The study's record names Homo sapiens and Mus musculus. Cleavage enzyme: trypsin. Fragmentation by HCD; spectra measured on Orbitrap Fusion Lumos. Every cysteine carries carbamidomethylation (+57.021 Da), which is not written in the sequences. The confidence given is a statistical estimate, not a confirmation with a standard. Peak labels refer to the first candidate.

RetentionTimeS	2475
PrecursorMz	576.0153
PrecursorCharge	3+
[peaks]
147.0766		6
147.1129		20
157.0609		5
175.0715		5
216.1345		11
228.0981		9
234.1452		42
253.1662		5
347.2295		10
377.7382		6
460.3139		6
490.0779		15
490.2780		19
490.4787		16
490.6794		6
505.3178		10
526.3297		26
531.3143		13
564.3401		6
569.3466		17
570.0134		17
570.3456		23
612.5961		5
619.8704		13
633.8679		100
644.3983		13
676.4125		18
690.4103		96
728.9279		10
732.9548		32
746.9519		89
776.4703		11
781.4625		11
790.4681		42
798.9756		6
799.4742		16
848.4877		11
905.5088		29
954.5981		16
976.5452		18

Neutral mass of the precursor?
That works out to 1725.024 Da: (m/z − 1.00728) × 3.

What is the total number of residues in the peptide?
16 residues in total.

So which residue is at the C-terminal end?
Lysine, i.e. K.

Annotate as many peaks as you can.
147.1129 → y(1)
234.1452 → y(2)
347.2295 → y(3)
460.3139 → y(4)
728.9279 → y(14)(2+)
377.7382 → b(7)(2+)
505.3178 → b(10)(2+)
569.3466 → b(11)(2+)
633.8679 → b(12)(2+)
690.4103 → b(13)(2+)
746.9519 → b(14)(2+)
790.4681 → b(15)(2+)
216.1345 → y(2)-18
253.1662 → b(2)-17
781.4625 → b(15)-18(2+)
570.0134 → precursor-18(3+)
570.3456 → precursor-17(3+)

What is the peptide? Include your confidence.
1. IRGSLARAALQELLSK - 0.99

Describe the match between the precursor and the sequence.
Theoretical m/z 576.0160; mass error -1.2 ppm.

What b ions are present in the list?
b7, b10, b11, b12, b13, b14 and b15.

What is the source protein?
Small ribosomal subunit protein eS25 (RPS25, P62851, Homo sapiens), residues 79 to 94.